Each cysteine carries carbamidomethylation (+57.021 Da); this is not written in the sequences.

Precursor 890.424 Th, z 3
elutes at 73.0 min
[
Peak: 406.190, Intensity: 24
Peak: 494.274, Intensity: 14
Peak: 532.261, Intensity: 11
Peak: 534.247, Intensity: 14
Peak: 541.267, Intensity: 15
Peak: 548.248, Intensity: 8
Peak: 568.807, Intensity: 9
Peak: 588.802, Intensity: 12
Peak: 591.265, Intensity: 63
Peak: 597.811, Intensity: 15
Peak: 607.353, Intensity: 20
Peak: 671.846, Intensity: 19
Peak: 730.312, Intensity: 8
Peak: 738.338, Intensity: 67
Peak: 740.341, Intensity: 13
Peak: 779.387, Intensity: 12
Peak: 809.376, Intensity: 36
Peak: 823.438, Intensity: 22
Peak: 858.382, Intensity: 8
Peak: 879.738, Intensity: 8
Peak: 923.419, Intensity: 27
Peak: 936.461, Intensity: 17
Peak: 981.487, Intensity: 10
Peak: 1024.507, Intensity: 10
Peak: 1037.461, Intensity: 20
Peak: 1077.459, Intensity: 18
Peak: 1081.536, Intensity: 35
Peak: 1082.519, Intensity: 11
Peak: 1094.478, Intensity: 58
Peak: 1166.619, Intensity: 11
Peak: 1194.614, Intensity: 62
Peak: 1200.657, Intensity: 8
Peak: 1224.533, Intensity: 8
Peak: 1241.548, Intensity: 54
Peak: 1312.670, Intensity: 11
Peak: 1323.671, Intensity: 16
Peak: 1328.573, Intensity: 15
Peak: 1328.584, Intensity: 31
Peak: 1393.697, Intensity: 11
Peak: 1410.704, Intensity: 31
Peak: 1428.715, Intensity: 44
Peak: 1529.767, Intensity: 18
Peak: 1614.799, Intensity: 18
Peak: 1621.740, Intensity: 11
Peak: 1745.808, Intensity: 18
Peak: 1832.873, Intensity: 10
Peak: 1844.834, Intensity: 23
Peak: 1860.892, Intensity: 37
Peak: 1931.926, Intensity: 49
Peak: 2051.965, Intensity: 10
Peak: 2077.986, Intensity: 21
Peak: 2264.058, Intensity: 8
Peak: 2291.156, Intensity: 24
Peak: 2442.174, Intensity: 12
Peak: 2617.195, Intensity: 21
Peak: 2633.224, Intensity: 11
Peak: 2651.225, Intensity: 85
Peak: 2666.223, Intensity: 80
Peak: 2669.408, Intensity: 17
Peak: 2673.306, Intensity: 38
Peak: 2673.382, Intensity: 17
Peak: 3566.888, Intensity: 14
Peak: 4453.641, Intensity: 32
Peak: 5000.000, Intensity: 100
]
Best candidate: AHSVVLTDNSGLFSFGNNAFGQCAR (firm)
Modifications: only the fixed ones
Chemical formula: C115H173N35O37S
Theoretical neutral mass: 2668.2452 Da
Explained intensity: 55%
Backbone bonds with an ion: 16 of 24
Explained peaks:
* 406.190 = y3
* 534.247 = y4
* 591.265 = y5
* 738.338 = y6
* 809.376 = y7
* 923.419 = y8
* 1037.461 = y9
* 1094.478 = y10
* 1241.548 = y11
* 1328.584 = y12
* 494.274 = b5
* 607.353 = b6
* 823.438 = b8
* 1024.507 = b10
* 1081.536 = b11
* 541.267 = b11^2
* 1194.614 = b12
* 597.811 = b12^2
* 1428.715 = b14
* 1860.892 = b18
* 1931.926 = b19
* 2264.058 = b22
* 1077.459 = y10-17
* 1224.533 = y11-17
* 858.382 = y16-17^2
* 532.261 = b11-18^2
* 588.802 = b12-18^2
* 1323.671 = b13-18
* 1410.704 = b14-18
* 779.387 = b15-18^2
* 1614.799 = b16-18
* 1166.619 = a12

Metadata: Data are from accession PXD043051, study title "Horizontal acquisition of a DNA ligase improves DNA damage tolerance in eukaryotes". The analysed material came from Adineta vaga. The digestion used trypsin. Data acquired on timsTOF Pro.